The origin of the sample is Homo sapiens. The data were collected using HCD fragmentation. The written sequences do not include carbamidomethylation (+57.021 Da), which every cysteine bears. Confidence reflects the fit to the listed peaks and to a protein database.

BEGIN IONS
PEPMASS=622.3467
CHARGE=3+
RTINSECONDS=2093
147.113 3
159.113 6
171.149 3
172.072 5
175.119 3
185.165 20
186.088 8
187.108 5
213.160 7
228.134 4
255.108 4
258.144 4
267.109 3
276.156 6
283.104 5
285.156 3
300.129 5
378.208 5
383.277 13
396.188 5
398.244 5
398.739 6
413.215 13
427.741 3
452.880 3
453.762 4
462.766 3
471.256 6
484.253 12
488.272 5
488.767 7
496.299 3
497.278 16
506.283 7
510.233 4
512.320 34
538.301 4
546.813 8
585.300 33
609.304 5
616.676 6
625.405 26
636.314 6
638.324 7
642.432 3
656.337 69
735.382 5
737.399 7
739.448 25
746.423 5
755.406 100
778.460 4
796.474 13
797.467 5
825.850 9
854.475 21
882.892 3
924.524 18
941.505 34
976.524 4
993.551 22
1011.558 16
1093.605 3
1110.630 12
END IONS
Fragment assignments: y1 147.113, int. SV-CO 159.113, int. NG 172.072, int. GQ 186.088, int. SV 187.108, int. IN 228.134, y2-H2O 258.144, int. HE 267.109, y2 276.156, int. ING 285.156, int. NGQ 300.129, y7++ 378.208, b3 383.277, y3-NH3 396.188, b7++ 398.739, y3 413.215, y8++ 427.741, b8-H2O++ 453.762, b8++ 462.766, y9++ 471.256, y4 484.253, b9-H2O++ 497.278, b9++ 506.283, b4 512.320, b10-H2O++ 546.813, y5 585.300, precursor-NH3+++ 616.676, b5 625.405, y6-H2O 638.324, y6 656.337, y7-H2O 737.399, b6 739.448, y7 755.406, b7-H2O 778.460, b7 796.474, y8 854.475, b8 924.524, y9 941.505, b9-H2O 993.551, b9 1011.558, b10-NH3 1093.605, b10 1110.630
Matches: {"RIIEINGQSVVATAHEK": 0.99}
Mass error: +0.9 ppm | Explained intensity: 84% | Source protein: Amyloid-beta A4 precursor protein-binding family A member 2 (APBA2, Q99767) | Protein positions: 699-715 | Order not shown by the fragments: R1-I3